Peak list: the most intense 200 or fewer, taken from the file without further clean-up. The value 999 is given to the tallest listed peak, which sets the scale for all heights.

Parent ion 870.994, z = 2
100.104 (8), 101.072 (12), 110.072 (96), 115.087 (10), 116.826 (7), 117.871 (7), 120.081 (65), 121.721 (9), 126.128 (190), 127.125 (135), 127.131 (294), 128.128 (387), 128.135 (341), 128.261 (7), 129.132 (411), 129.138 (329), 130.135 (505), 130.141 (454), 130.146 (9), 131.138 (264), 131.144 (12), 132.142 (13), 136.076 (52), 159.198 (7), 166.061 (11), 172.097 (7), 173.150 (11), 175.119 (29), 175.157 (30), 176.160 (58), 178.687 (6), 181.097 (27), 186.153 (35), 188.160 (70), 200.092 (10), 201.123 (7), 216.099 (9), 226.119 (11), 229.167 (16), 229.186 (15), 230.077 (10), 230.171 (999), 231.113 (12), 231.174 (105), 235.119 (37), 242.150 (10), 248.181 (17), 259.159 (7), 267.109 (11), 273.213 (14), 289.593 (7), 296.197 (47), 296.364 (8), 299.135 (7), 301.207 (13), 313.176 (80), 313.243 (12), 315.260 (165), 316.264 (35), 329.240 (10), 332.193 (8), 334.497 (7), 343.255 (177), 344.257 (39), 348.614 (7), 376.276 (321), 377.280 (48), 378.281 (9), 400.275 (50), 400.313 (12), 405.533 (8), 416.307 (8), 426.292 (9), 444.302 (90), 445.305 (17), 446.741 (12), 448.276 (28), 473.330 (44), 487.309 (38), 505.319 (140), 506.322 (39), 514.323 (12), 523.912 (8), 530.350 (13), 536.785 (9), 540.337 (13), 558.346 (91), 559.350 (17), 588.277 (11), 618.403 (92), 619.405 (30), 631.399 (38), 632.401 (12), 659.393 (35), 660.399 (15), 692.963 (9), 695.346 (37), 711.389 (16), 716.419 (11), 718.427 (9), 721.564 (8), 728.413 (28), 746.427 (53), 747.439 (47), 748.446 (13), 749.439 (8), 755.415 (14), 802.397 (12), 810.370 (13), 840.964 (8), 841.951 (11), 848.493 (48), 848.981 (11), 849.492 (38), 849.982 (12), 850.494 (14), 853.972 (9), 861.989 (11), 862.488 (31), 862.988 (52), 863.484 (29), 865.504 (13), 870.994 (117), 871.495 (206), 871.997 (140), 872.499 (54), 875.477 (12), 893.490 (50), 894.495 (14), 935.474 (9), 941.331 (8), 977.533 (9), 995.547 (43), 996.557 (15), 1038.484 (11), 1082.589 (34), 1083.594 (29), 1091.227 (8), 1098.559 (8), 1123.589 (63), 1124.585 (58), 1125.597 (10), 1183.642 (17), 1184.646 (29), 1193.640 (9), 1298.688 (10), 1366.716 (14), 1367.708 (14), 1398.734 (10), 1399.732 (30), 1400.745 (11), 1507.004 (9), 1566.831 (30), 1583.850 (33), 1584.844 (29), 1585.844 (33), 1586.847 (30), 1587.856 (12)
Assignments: y_1 +K(+229.16) at 376.28, y_2 +E at 505.32, y_3 +I at 618.40, y_4 +E at 747.44, y_5 +T at 848.49, y_7 +SF at 1082.59, y_8 +T at 1183.64, y_10 +TN at 1398.73, b_1 +(+229.16)-L at 343.26, b_2 +T at 444.30, b_3 +N at 558.35, b_4 +T at 659.39, b_5 +S at 746.43, b_6 +F at 893.49, b_8 +TE at 1123.59, y_2-H2O at 487.31, b_2-H2O at 426.29, b_3-H2O at 540.34, b_5-H2O at 728.41, b_6-H2O at 875.48, a_1 at 315.26, a_2 at 416.31, a_3 at 530.35, a_4 at 631.40, a_5 at 718.43, a_6 at 865.50, precursor-H2O(2+) at 861.99, precursor-NH3(2+) at 862.49, precursor(2+) at 870.99, int. TN at 216.10, imm F at 120.08, whole tag at 230.17, tag reporter at 126.13, tag reporter at 127.13, tag reporter at 127.13, tag reporter at 128.13, tag reporter at 128.14, tag reporter at 129.13, tag reporter at 129.14, tag reporter at 130.14, tag reporter at 130.14, tag reporter at 130.15, tag reporter at 131.14, tag reporter at 131.14, tag reporter M+1 at 132.14, whole tag M+1 at 231.17, a_1 M+1 at 316.26, b_1 M+1 at 344.26, y_1 M+1 at 377.28, y_1 M+2 at 378.28, b_2 M+1 at 445.31, y_2 M+1 at 506.32, b_3 M+1 at 559.35, y_3 M+1 at 619.41, a_4 M+1 at 632.40, b_4 M+1 at 660.40, y_4 M+1 at 748.45, y_5 M+1 at 849.49, y_5 M+2 at 850.49, precursor-NH3(2+) M+1 at 862.99, precursor-NH3(2+) M+2 at 863.48, precursor(2+) M+1 at 871.50, precursor(2+) M+2 at 872.00, precursor(2+) M+3 at 872.50, b_6 M+1 at 894.50, y_7 M+1 at 1083.59, b_8 M+1 at 1124.59, b_8 M+2 at 1125.60
Best candidate: (+229.16)-LTNTSFTEIEK(+229.16)
Confidence: confident
Modifications: a TMT 6/10/11-plex tag on the N-terminus and a TMT 6/10/11-plex tag on K11
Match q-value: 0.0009
Protein: ADP-ribosylation factor GTPase-activating protein 3 (Arfgap3, Q9D8S3)
Organism: Mus musculus

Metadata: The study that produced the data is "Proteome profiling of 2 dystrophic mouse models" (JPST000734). Sample species: Mus musculus. Conditions of this sample: strain: C57BL/6 background; material: tibialis anterior muscle; health: mixed: healthy and Duchenne muscular dystrophy models; time: 80 weeks of age; multiplexed genotypes: wild type, mdx, mdx52 (3 mice each); fraction: IEF fraction 62. Proteolysis: trypsin. Peptides were fragmented with HCD and the spectra were recorded on Q Exactive.